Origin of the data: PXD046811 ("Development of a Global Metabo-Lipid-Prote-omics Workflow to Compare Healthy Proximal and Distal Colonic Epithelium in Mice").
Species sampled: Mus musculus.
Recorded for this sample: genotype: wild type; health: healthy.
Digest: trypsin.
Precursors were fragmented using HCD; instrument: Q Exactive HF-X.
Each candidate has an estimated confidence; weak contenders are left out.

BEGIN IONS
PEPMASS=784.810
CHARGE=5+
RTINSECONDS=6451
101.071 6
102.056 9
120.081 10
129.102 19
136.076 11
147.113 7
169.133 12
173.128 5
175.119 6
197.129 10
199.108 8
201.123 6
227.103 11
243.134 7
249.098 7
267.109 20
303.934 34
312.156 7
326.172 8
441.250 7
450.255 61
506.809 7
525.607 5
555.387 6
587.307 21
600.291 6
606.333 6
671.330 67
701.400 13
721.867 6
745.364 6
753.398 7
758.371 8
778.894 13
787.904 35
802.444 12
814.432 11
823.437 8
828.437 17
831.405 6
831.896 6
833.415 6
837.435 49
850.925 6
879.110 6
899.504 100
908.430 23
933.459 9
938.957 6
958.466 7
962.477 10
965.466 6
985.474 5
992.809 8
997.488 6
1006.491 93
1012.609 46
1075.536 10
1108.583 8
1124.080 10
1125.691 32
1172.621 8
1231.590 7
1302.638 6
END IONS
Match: EHPHVSFVKLEAEAVPEVSEKYEISSVPTFLFFK [highly likely, 90%]
Mods: none
Share of listed intensity explained: 51%
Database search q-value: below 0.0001
Source protein: Glutaredoxin-3 (Glrx3, Q9CQM9)
Precursor neutral mass: 3919.014 Da
Marked peaks:
  899.504 y7
  450.255 y7²⁺
  837.435 b15²⁺
  787.904 b14²⁺
  267.109 b2
  129.102 y1-H2O
  828.437 b15-H2O²⁺
  778.894 b14-H2O²⁺
  701.400 y5
  169.133 int. VP-CO
  802.444 y6
  136.076 imm. Y
  227.103 int. PE
  120.081 imm. F
  197.129 int. VP
  1124.080 y19²⁺
  933.459 b8
  102.056 a1
  199.108 int. PT
  1172.621 y10
  326.172 int. VPE
  753.398 int. PTFLFF
  249.098 b2-H2O
  441.250 y3
  147.113 y1
  243.134 int. LE
  600.291 b5
  879.110 b23³⁺
  201.123 int. IS
  606.333 int. PTFLF
  525.607 b14³⁺
  173.128 int. IS-CO
Likely interfering peptide: KTVLLTGLEGIPVDEETGEDLLNIHFQR, charge 4, m/z 784.92; its peaks: y1 175.119, b5 555.387, y4 587.307, y6 814.432, b10 1012.609, b11 1125.691